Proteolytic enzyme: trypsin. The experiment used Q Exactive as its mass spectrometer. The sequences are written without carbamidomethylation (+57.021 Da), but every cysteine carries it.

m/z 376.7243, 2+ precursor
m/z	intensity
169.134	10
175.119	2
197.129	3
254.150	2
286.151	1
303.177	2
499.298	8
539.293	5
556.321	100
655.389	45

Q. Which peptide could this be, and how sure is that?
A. PVGPVGAR (prob. 0.99)

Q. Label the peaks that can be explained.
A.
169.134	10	a2
175.119	2	y1
197.129	3	b2
254.150	2	b3
286.151	1	y3-NH3
303.177	2	y3
499.298	8	y5
539.293	5	y6-NH3
556.321	100	y6
655.389	45	y7

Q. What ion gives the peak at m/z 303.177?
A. The signal at m/z 303.177 is annotated y3: the last 3 residues (GAR), charge 1+.